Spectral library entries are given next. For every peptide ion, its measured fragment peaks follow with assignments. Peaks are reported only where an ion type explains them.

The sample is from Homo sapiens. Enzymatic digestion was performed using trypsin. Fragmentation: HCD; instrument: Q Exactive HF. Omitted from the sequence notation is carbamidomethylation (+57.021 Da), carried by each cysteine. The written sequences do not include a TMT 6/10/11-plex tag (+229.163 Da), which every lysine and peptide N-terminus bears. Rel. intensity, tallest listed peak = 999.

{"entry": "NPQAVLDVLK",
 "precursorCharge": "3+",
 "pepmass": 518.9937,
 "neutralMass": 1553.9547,
 "ions": [
  {"mz": 226.1186, "intensity": 177, "annotation": "int PQ"},
  {"mz": 229.1183, "intensity": 77, "annotation": "int LD"},
  {"mz": 230.1704, "intensity": 446, "annotation": "whole tag"},
  {"mz": 316.2182, "intensity": 71, "annotation": "a1"},
  {"mz": 328.1867, "intensity": 44, "annotation": "int VLD"},
  {"mz": 344.2130, "intensity": 644, "annotation": "b1"},
  {"mz": 376.2756, "intensity": 785, "annotation": "y1"},
  {"mz": 441.2658, "intensity": 59, "annotation": "b2"},
  {"mz": 489.3598, "intensity": 749, "annotation": "y2"},
  {"mz": 541.3299, "intensity": 115, "annotation": "a3"},
  {"mz": 569.3248, "intensity": 659, "annotation": "b3"},
  {"mz": 588.4284, "intensity": 232, "annotation": "y3"},
  {"mz": 612.3668, "intensity": 194, "annotation": "a4"},
  {"mz": 623.3358, "intensity": 46, "annotation": "b4-NH3"},
  {"mz": 640.3616, "intensity": 999, "annotation": "b4"},
  {"mz": 703.4553, "intensity": 261, "annotation": "y4"},
  {"mz": 711.4349, "intensity": 66, "annotation": "a5"},
  {"mz": 739.4302, "intensity": 279, "annotation": "b5"},
  {"mz": 816.5391, "intensity": 85, "annotation": "y5"},
  {"mz": 967.5413, "intensity": 170, "annotation": "b7"}
]}
Match confidence: 99%

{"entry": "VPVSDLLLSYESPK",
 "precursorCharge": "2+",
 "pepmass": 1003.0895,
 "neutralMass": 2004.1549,
 "ions": [
  {"mz": 136.0757, "intensity": 85, "annotation": "imm Y"},
  {"mz": 230.1703, "intensity": 999, "annotation": "whole tag"},
  {"mz": 301.2435, "intensity": 286, "annotation": "a1"},
  {"mz": 316.1499, "intensity": 29, "annotation": "int SDL"},
  {"mz": 329.2385, "intensity": 272, "annotation": "b1"},
  {"mz": 376.2757, "intensity": 199, "annotation": "y1"},
  {"mz": 399.1879, "intensity": 82, "annotation": "int PVSD"},
  {"mz": 473.3284, "intensity": 250, "annotation": "y2"},
  {"mz": 512.2715, "intensity": 46, "annotation": "int PVSDL"},
  {"mz": 560.3610, "intensity": 89, "annotation": "y3"},
  {"mz": 625.3558, "intensity": 38, "annotation": "int PVSDLL"},
  {"mz": 689.4037, "intensity": 49, "annotation": "y4"},
  {"mz": 727.4185, "intensity": 107, "annotation": "b5"},
  {"mz": 840.5018, "intensity": 51, "annotation": "b6"},
  {"mz": 852.4663, "intensity": 29, "annotation": "y5"},
  {"mz": 953.5869, "intensity": 32, "annotation": "b7"},
  {"mz": 1052.5823, "intensity": 27, "annotation": "y7"}
]}
Match confidence: 99%